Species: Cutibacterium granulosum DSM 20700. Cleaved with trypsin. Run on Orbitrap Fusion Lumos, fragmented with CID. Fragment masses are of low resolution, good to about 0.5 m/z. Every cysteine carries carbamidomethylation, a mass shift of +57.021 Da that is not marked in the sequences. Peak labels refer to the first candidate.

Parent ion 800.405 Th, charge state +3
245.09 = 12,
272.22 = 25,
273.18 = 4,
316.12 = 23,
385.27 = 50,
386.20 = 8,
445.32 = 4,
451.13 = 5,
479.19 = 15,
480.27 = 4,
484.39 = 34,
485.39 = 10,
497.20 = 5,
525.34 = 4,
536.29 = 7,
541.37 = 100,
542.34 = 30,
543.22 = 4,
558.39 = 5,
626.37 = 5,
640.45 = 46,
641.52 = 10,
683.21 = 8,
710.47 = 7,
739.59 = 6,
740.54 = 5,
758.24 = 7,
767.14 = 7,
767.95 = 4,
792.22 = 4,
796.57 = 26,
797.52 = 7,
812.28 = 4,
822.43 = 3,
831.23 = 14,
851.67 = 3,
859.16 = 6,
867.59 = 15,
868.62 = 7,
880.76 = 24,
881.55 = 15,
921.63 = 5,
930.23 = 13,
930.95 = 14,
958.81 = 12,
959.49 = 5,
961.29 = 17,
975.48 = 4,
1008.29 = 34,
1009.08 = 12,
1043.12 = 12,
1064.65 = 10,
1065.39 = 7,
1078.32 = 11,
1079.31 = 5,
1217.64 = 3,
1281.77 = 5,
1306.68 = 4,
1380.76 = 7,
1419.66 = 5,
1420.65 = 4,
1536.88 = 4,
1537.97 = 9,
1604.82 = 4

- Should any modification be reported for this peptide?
  No, nothing to report.

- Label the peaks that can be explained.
  272.22 y2+
385.27 y3+
484.39 y4+
541.37 y5+
640.45 y6+
739.59 y7+
796.57 y8+
867.59 y9+
859.16 y16++
961.29 y18++
1078.32 y20++
245.09 b2+
316.12 b3+
479.19 b4+
536.29 b5+
683.21 b6+
812.28 b7+
975.48 b8+
1419.66 b12+
710.47 b12++
831.23 b15++
880.76 b16++
930.23 b17++
958.81 b18++
1008.29 b19++
1064.65 b20++
386.20 y3+ isotope
480.27 b4+ isotope
485.39 y4+ isotope
542.34 y5+ isotope
641.52 y6+ isotope
797.52 y8+ isotope
868.62 y9+ isotope
1420.65 b12+ isotope

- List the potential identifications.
  DEAYGFEYMEALLAGVVGVLPR
Estimated confidence: 0.99
Other candidates: none in contention